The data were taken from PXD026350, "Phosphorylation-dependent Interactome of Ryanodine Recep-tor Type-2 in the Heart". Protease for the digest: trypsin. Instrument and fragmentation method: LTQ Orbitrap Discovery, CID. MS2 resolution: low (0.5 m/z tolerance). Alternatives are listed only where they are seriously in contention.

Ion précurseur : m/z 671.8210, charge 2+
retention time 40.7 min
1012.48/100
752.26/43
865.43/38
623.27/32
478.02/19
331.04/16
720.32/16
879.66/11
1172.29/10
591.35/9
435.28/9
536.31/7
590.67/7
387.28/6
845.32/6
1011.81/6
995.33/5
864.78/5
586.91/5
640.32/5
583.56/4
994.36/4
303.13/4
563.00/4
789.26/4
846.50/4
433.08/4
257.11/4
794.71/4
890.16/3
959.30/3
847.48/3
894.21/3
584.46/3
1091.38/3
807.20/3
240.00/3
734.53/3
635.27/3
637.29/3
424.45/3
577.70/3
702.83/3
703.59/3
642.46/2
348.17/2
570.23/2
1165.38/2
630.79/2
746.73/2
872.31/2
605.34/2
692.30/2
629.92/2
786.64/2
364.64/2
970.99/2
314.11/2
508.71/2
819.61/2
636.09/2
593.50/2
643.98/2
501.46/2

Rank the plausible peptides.
[+57.0215]-LC[+57.0215]FLESTSNSK, very likely, 85%

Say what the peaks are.
1012.48	y9
752.26	y7
865.43	y8
623.27	y6
478.02	b3
331.04	b2
720.32	b5
1172.29	y10
591.35	b4
435.28	y4
536.31	y5
303.13	a2
789.26	b6-H2O
1091.38	b9-H2O
807.20	b6
348.17	y3
605.34	y6-H2O
692.30	a5

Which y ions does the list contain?
y3, y4, y5, y6, y7, y8, y9 and y10.

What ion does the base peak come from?
Identity of m/z 1012.48: y9 - the last 9 residues (FLESTSNSK), charge 1+.